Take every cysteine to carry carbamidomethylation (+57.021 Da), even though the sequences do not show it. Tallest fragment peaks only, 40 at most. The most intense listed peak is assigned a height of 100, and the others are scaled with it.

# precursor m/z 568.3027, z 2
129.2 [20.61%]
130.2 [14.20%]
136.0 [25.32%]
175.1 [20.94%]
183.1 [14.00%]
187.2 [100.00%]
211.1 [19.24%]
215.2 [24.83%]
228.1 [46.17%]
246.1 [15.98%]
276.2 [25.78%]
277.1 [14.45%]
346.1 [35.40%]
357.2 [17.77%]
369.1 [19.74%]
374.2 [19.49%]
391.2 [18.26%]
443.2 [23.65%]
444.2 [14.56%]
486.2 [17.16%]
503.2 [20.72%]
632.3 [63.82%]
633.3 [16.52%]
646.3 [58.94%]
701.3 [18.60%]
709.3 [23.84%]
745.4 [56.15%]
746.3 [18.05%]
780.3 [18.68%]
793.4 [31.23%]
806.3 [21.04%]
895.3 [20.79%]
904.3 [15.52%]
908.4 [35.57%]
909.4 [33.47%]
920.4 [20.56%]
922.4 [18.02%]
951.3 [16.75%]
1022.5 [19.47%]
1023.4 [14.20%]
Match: INYLEEQVK
Probability: 0.99
Elemental formula: C51H82N12O17
Theoretical neutral mass: 1134.5921 Da
Bonds covered: 7 of 8
Observed mass: 1134.591 Da
Order not shown by the fragments: V8-K9
Annotation: 246.1 y2, 374.2 y3, 503.2 y4, 632.3 y5, 745.4 y6, 908.4 y7, 1022.5 y8, 391.2 b3, 633.3 b5, 357.2 y3-NH3, 211.1 b2-NH3, 228.1 b2 or y2-H2O, 486.2 b4-H2O or y4-NH3, 136.0 imm(Y), 746.3 y6 isotope, 1023.4 y8 isotope

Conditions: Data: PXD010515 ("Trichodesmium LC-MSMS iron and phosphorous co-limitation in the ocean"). The sample was obtained from Trichodesmium erythraeum IMS101. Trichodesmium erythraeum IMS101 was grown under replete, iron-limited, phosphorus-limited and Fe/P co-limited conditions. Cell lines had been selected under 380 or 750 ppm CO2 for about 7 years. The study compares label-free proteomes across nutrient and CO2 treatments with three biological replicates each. Recorded for this sample: strain: IMS101. Proteolytic enzyme: trypsin. Note that the instrument was Orbitrap Fusion. Low-resolution MS/MS; allow 0.5 m/z on fragment masses.